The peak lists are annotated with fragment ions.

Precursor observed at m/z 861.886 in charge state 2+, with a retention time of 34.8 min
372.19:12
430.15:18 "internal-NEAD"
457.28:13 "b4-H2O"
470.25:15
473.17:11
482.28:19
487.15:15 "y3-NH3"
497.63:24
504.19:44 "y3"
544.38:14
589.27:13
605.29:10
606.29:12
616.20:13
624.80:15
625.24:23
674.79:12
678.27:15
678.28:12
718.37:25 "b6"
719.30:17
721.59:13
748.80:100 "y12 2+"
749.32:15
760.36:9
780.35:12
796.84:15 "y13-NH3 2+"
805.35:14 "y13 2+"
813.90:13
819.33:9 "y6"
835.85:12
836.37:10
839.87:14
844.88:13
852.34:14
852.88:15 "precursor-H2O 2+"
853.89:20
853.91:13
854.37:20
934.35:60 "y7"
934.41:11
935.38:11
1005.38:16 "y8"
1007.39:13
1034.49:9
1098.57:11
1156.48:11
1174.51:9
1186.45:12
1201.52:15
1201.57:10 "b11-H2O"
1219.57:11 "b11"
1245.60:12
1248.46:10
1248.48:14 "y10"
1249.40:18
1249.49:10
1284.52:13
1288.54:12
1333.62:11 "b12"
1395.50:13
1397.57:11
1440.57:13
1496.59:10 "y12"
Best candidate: LITFNEADESVNY[+79.9663]K
Estimated confidence: near certain
Alternatives: none
Protein match: BTB/POZ domain-containing protein KCTD18 (KCTD18, Q6PI47) | Species: Homo sapiens

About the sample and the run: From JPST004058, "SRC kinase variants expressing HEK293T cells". The biological source of the sample is Homo sapiens. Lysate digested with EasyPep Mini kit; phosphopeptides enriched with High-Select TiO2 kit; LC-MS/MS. The sample: strain: HEK293T; material: cell lysate; extract: TiO2 phosphopeptide enrichment. Proteins were digested with trypsin.